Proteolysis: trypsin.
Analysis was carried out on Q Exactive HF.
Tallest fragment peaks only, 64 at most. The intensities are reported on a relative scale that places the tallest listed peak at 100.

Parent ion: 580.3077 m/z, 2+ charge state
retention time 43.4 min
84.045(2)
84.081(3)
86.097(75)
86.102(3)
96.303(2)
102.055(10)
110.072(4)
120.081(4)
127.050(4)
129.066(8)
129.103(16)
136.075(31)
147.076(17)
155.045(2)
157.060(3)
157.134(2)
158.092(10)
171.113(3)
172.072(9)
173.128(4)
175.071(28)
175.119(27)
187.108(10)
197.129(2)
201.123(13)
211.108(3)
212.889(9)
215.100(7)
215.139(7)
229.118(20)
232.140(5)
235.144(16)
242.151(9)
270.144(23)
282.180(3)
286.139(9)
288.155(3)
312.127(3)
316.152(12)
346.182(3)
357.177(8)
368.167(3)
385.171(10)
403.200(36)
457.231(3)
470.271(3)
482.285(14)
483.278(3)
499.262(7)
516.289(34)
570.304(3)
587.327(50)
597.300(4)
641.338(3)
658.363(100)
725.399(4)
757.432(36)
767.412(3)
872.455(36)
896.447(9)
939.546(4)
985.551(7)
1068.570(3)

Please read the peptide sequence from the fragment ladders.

The precursor is at m/z 580.3077, its charge is 2+, and its neutral mass is 1158.601 Da.

The y series goes from the C-terminus, and its starting value is water plus a proton (19.018):
y1 175.119: +156.101 = R
y2 232.140: +57.021 = G
y3 346.182: +114.042 = N
y4 403.200: +57.018 = G
y5 516.289: +113.089 = L/I
y6 587.327: +71.038 = A
y7 658.363: +71.036 = A
y8 757.432: +99.069 = V
y9 872.455: +115.023 = D
y10 985.551: +113.096 = L/I
Last y -> MH+ (whole peptide): 174.06 = tentatively S + S

b ions in order from the N-terminus, measured from a proton (1.007):
b2 175.071: +174.064 = tentatively S + S
b3 288.155: +113.084 = L/I

So far the sequence reads <gap 174.064>LDVAALGNGR, with masses in place of the unread parts. Leu and Ile weigh the same, so both are written L.

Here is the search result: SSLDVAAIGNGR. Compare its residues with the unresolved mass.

The gap of 174.064 is SS, calculated 174.064.
Its calculated mass is 1158.599 Da, and the precursor gives 1158.601.

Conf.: high
Assigned peaks: 86.097: imm L/I | 147.076: a2 | 157.060: b2-H2O | 158.092: y1-NH3 | 171.113: VA internal | 172.072: GN internal | 173.128: SL-CO internal | 175.071: b2 | 175.119: y1 | 187.108: DV-CO internal | 201.123: SL internal | 215.100: DV internal | 229.118: LD internal | 232.140: y2 | 242.151: VAA internal | 270.144: b3-H2O | 286.139: DVA internal | 288.155: b3 | 316.152: SLD internal | 346.182: y3 | 357.177: DVAA internal | 385.171: b4-H2O | 403.200: y4 | 499.262: y5-NH3 | 516.289: y5 | 570.304: y6-NH3 | 587.327: y6 | 641.338: y7-NH3 | 658.363: y7 | 757.432: y8 | 872.455: y9 | 985.551: y10